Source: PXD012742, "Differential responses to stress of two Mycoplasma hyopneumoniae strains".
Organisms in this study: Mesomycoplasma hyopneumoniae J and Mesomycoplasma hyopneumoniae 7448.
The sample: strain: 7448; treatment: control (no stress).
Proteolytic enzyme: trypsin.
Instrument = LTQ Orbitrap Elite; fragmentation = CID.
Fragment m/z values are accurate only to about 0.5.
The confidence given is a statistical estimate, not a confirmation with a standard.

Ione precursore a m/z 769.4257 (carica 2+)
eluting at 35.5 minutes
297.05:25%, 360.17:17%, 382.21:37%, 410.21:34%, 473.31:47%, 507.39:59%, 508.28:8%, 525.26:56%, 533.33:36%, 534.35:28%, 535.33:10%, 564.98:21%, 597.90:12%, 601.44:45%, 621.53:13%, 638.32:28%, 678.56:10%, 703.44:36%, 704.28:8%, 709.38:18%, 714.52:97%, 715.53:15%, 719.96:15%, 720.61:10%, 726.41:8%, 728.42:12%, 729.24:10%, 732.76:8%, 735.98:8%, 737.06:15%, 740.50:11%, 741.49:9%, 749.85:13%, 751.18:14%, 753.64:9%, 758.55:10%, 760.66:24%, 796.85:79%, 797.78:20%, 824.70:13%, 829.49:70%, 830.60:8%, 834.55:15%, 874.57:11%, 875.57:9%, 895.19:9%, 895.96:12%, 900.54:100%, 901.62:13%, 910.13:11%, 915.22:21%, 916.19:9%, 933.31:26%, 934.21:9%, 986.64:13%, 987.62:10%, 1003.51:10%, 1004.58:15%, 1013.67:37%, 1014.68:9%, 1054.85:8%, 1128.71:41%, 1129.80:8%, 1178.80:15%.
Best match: [-17.0265]-QANIDLADLKIQGR
Certainty: almost certain, 99%
Elemental formula: C66H112N20O22 | Mass error: +7.0 ppm | Intensity explained: 61% | Bond coverage: 10 of 13 | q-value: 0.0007 | From protein: Dihydrolipoamide acetyltransferase (pdhC, Q4A7L7) | Protein positions: 16-29
Peak annotations:
297.05: b3
360.17: y3
382.21: a4
410.21: b4
473.31: y4
507.39: y9^2
525.26: b5
533.33: b10^2
564.98: y10^2
601.44: y5
621.53: y11^2
638.32: b6
678.56: y12^2
709.38: b7
714.52: y6
715.53: y6 isotope
760.66: precursor-H2O^2
829.49: y7
830.60: y7 isotope
900.54: y8
901.62: y8 isotope
1013.67: y9
1014.68: y9 isotope
1128.71: y10
1129.80: y10 isotope
1178.80: b11